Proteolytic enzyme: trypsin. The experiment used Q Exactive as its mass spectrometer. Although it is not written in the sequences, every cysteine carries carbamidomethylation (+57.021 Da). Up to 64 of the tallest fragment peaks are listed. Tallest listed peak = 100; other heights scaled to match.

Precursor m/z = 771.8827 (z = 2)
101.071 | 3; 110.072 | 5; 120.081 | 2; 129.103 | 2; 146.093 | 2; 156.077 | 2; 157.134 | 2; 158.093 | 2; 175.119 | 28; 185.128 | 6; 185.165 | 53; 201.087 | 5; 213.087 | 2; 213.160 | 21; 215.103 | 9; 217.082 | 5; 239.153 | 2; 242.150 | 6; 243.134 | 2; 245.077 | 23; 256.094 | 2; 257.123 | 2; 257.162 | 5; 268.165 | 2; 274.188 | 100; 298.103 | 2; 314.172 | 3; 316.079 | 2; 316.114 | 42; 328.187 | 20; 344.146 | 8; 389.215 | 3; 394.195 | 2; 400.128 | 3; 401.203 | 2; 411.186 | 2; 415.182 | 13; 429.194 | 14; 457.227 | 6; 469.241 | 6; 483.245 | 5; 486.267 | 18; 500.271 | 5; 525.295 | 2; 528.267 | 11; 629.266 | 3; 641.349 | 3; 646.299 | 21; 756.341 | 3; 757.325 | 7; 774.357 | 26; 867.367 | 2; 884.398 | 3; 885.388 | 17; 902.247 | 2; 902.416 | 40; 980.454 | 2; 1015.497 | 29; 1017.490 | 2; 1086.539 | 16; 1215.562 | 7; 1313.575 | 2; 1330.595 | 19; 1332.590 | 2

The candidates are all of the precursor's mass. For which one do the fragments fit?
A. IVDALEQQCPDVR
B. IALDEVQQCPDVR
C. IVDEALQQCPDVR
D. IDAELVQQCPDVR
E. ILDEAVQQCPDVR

C
Compare the matched b and y ions: 12 for A, 9 for B, 15 for C, 9 for D and 8 for E.

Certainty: confident
Interpreted peaks:
ion	m/z
imm Q	101.071
int. AL-28	157.134
y1-17	158.093
y1	175.119
int. AL	185.128
a2	185.165
int. EA	201.087
int. PD	213.087
b2	213.160
int. VD	215.103
int. DE-28	217.082
int. LQ	242.150
int. DE	245.077
int. QQ	257.123
y2-17	257.162
y2	274.188
int. DEA-18	298.103
int. EAL	314.172
int. DEA	316.114
b3	328.187
int. VDE	344.146
y3	389.215
int. VDEA	415.182
b4	457.227
y4-17	469.241
y4	486.267
a5	500.271
b5	528.267
y5-17	629.266
b6	641.349
y5	646.299
y6-18	756.341
y6-17	757.325
y6	774.357
y7-18	884.398
y7-17	885.388
y7	902.416
y8	1015.497
y9	1086.539
y11-17	1313.575
y11	1330.595